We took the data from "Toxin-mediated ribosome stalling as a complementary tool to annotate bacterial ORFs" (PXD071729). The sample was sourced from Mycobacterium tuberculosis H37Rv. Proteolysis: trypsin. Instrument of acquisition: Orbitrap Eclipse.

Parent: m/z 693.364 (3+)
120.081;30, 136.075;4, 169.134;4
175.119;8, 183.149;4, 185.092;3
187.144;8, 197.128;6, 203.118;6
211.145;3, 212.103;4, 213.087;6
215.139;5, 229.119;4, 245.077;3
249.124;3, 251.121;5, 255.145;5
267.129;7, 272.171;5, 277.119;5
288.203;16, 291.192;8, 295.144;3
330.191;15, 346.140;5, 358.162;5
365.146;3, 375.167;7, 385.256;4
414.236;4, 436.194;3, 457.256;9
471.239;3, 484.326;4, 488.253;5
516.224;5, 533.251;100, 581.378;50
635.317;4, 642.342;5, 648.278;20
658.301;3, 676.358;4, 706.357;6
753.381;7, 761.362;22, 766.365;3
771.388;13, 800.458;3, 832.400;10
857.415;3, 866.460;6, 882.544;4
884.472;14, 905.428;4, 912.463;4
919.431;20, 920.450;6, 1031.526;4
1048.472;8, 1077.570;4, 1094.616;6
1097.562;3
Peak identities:
581.378	y(5)
120.081	imm F
175.119	y(1)
291.192	y(5)++
375.167	internal PNY
706.357	internal PNYLFA
1094.616	y(10)
488.253	internal PNYL
251.121	a(2)
255.145	y(2)-NH3
358.162	b(3)-H2O
272.171	y(2)
136.075	imm Y
882.544	y(8)
484.326	y(4)
385.256	y(3)
635.317	internal PNYLF
766.365	b(6)
Peptide: FMPNYLFAPDSTLPVIPR
ID confidence: highly likely, 90%
Next best: none in contention
Molecular formula: C99H148N22O25S
Theoretical neutral mass: 2077.0707 Da
Matched intensity: 29%
Backbone bonds with an ion: 8 of 17
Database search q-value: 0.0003
Measured neutral mass: 2077.070 Da
Order not fixed by the main ion series: F1-L6, F7-A8, P9-D10, S11-L13